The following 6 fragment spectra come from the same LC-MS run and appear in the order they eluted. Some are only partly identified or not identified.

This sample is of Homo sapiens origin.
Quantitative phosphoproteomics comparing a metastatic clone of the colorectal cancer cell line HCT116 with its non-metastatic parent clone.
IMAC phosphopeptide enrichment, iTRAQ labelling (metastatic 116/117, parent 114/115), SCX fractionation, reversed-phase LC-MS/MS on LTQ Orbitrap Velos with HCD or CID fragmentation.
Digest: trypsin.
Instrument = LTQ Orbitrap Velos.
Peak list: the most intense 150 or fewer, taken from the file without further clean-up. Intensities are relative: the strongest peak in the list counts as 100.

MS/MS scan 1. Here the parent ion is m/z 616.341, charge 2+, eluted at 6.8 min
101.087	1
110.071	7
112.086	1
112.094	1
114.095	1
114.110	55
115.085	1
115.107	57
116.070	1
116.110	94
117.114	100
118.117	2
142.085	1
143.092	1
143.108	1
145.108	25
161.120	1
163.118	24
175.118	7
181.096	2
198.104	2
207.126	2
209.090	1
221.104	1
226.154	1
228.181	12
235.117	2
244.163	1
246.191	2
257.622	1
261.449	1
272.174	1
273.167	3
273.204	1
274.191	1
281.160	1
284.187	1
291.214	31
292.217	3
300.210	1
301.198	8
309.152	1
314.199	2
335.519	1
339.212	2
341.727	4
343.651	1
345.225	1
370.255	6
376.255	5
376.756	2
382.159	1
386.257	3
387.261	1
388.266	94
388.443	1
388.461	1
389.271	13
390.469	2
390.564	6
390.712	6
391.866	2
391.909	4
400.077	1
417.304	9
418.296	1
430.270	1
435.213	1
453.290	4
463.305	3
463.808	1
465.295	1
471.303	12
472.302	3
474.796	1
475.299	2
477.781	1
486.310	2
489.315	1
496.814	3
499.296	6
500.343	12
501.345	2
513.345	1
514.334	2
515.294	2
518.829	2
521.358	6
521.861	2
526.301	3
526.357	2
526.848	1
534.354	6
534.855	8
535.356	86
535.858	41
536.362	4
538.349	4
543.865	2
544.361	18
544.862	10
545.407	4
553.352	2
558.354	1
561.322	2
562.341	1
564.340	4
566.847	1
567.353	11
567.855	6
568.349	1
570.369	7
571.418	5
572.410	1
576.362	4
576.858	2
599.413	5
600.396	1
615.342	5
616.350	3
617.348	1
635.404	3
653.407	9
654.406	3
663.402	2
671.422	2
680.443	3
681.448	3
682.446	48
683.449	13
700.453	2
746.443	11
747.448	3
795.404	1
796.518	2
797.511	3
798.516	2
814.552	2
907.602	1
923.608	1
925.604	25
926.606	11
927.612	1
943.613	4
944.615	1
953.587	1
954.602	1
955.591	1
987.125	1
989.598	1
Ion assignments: no assignments
Assignment: no peptide assigned

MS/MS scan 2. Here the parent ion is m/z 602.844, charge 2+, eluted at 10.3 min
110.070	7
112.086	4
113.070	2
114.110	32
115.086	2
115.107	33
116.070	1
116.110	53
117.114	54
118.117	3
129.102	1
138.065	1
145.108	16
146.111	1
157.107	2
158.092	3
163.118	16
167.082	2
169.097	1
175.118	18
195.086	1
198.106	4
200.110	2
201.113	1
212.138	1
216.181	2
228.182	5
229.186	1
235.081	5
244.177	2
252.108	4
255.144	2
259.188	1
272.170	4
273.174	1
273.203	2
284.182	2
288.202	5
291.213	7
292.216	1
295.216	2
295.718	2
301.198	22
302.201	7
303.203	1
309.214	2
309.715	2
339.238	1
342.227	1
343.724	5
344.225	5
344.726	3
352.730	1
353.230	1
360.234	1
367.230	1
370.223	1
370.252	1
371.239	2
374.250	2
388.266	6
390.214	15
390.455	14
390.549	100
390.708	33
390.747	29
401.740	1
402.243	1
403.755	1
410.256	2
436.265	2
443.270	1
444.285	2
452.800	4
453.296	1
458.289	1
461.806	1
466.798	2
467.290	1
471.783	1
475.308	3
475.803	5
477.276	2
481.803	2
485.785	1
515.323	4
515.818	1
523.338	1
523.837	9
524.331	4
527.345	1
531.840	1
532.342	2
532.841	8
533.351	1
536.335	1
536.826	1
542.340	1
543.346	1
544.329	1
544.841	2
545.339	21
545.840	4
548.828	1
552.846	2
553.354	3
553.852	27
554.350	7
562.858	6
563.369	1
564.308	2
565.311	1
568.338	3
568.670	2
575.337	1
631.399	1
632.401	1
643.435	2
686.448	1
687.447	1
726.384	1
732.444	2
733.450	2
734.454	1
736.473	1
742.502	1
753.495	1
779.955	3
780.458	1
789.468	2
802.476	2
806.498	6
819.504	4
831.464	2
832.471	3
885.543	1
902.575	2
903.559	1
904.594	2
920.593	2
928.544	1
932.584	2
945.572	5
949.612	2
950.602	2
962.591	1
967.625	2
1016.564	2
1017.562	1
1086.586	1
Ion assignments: no assignments
Assignment: none found

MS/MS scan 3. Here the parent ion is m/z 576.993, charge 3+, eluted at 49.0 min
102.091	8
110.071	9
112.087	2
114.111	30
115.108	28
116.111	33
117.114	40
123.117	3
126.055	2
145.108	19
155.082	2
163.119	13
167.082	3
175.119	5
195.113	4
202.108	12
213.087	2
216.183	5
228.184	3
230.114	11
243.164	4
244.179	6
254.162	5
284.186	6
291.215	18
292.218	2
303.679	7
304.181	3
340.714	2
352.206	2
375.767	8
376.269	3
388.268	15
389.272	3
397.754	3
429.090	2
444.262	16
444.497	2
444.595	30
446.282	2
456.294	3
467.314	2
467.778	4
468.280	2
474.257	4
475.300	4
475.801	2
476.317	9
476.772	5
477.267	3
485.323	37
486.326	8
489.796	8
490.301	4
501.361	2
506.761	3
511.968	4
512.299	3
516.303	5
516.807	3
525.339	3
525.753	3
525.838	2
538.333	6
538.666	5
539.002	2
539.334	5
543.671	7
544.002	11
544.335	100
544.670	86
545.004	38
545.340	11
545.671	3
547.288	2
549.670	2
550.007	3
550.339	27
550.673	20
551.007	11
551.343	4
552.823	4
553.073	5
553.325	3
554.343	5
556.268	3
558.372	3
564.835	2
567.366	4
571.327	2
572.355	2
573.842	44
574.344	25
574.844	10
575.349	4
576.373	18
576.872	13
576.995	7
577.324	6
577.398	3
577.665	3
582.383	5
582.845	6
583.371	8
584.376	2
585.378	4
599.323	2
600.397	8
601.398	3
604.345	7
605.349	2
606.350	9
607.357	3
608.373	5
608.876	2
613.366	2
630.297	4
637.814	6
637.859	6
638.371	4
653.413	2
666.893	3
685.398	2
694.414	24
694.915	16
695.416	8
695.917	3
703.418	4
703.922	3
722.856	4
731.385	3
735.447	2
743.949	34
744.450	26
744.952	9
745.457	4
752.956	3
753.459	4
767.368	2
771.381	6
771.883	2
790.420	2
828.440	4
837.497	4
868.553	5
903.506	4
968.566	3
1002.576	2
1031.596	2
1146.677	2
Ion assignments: 291.215: y1 +K[+144.1021], 388.268: y2 +P, 485.323: y3 +P, 243.164: y3++, 244.179: b1 +[+144.1021]-V, 600.397: b4 +ISR, 397.754: b6++ +PP, 446.282: b7++ +P, 489.796: b8++ +S, 467.314: y3-H2O, 554.343: y4-H3PO4, 653.413: y5-H3PO4, 837.497: y7-H3PO4, 467.778: y8-H3PO4++, 1031.596: y9-H3PO4, 516.303: y9-H3PO4++, 694.414: y12-H3PO4++, 582.383: b4-H2O, 583.371: b4-NH3, 340.714: b5-NH3++, 1146.677: b10-H3PO4, 573.842: b10-H3PO4++, 216.183: a1, 544.335: parent-H3PO4+++, 576.995: parent+++, 195.113: int(PP), 254.162: int(RP), 112.087: R-NH3 immonium, 145.108: whole tag, 114.111: tag reporter, 115.108: tag reporter, 116.111: tag reporter, 117.114: tag reporter, 292.218: y1 13C, 389.272: y2 13C, 468.280: y8-H3PO4++ 13C, 486.326: y3 13C, 490.301: b8++ 13C, 516.807: y9-H3PO4++ 13C, 544.670: parent-H3PO4+++ 13C, 545.004: parent-H3PO4+++ 13C2, 545.340: parent-H3PO4+++ 13C3, 574.344: b10-H3PO4++ 13C, 574.844: b10-H3PO4++ 13C2, 575.349: b10-H3PO4++ 13C3, 577.324: parent+++ 13C, 577.665: parent+++ 13C2, 584.376: b4-NH3 13C, 601.398: b4 13C, 694.915: y12-H3PO4++ 13C, 695.416: y12-H3PO4++ 13C2, 695.917: y12-H3PO4++ 13C3
Assignment: [+144.1021]-VISRPPPSVS[+79.9663]PPK[+144.1021] [98%]
Calculated mass: 1727.9579 Da | Protein: Lysine-specific demethylase 2B (KDM2B, Q8NHM5) | Position in protein: 1022-1034 | Species: Homo sapiens

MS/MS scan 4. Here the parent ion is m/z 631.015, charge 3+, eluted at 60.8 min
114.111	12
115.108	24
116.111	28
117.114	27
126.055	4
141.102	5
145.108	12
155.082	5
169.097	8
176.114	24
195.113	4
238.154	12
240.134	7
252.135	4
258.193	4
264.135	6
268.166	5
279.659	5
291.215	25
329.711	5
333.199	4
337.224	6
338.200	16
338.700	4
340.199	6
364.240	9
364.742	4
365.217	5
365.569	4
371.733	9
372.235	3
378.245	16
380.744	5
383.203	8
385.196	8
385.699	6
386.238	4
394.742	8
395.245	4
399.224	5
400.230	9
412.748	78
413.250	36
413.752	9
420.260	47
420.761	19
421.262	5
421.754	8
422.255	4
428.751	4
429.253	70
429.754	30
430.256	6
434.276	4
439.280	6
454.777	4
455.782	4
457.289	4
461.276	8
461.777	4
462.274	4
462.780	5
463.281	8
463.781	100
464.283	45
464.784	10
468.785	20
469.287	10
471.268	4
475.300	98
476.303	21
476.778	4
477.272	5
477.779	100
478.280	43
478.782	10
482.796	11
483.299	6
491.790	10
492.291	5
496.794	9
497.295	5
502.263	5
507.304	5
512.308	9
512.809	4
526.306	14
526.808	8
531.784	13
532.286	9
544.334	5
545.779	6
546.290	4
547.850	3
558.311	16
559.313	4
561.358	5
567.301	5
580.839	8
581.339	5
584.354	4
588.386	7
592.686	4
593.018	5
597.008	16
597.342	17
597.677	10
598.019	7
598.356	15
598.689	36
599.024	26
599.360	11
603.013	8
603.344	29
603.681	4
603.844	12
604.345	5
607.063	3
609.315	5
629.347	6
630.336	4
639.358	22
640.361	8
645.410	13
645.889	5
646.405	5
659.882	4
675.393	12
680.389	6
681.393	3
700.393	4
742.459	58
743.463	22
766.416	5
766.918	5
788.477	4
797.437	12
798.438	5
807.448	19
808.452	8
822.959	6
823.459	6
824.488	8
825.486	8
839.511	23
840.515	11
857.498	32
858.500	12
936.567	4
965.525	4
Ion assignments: 291.215: y1 +K[+144.1021], 378.245: y2 +S, 475.300: y3 +P, 238.154: y3++, 588.386: y4 +L, 645.410: y5 +G, 742.459: y6 +P, 371.733: y6++, 839.511: y7 +P, 420.260: y7++, 936.567: y8 +P, 468.785: y8++, 675.393: b3 +[+144.1021]-EK[+144.1021]E, 338.200: b3++, 788.477: b4 +L, 394.742: b4++, 457.289: y3-H2O, 857.498: b5-H3PO4, 429.253: b5-H3PO4++, 477.779: b6-H3PO4++, 526.306: b7-H3PO4++, 603.344: b9-H3PO4++, 659.882: b10-H3PO4++, 598.356: parent-H3PO4+++, 155.082: int(PG), 195.113: int(PP), 252.135: int(PPG), 268.166: int(PGL), 365.217: int(PPGL), 462.274: int(PPPGL), 145.108: whole tag, 114.111: tag reporter, 115.108: tag reporter, 116.111: tag reporter, 117.114: tag reporter, 338.700: b3++ 13C, 372.235: y6++ 13C, 395.245: b4++ 13C, 420.761: y7++ 13C, 421.262: y7++ 13C2, 429.754: b5-H3PO4++ 13C, 430.256: b5-H3PO4++ 13C2, 469.287: y8++ 13C, 476.303: y3 13C, 478.280: b6-H3PO4++ 13C, 478.782: b6-H3PO4++ 13C2, 526.808: b7-H3PO4++ 13C, 603.844: b9-H3PO4++ 13C, 604.345: b9-H3PO4++ 13C2, 646.405: y5 13C, 743.463: y6 13C, 840.515: y7 13C, 858.500: b5-H3PO4 13C
Assignment: [+144.1021]-EK[+144.1021]ELS[+79.9663]PPPGLPSK[+144.1021] [98%]
Calculated mass: 1890.0229 Da | Protein: Kinesin-like protein KIF21A (KIF21A, Q7Z4S6) | Position in protein: 1208-1220 | Species: Homo sapiens

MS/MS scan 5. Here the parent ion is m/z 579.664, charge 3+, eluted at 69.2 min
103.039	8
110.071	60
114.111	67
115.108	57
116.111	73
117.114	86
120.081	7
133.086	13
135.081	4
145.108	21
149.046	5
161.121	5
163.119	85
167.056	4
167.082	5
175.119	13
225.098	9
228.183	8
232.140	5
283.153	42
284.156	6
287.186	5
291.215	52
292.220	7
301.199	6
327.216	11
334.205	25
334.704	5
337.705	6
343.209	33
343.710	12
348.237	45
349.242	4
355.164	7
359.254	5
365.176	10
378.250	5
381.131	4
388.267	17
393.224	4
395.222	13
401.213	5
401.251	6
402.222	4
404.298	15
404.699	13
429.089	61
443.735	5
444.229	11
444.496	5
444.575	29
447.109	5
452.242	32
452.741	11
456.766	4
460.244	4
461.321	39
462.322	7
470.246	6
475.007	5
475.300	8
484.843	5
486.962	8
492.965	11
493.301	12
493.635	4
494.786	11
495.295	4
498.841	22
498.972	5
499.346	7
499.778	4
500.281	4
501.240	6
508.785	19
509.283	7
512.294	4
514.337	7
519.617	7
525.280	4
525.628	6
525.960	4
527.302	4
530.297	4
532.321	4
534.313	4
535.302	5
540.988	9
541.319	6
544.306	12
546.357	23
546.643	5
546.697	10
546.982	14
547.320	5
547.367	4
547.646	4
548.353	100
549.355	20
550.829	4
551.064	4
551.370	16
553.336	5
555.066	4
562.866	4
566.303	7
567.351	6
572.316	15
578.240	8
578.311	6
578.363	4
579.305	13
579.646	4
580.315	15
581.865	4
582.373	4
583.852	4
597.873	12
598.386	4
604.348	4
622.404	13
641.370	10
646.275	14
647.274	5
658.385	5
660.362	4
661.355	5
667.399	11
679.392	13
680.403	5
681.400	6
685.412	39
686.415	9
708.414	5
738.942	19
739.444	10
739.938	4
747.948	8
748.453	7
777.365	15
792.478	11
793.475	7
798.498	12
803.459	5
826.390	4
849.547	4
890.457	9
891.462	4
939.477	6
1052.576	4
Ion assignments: no assignments
Assignment: no confident match

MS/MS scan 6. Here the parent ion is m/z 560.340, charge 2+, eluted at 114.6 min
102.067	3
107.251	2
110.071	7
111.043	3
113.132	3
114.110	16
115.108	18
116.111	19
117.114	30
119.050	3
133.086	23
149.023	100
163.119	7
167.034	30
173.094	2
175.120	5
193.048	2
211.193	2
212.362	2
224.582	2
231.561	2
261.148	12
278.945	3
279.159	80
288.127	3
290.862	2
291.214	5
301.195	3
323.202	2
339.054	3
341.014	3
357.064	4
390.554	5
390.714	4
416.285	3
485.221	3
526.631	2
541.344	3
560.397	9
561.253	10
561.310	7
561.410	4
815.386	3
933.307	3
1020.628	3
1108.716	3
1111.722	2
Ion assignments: no assignments
Assignment: none found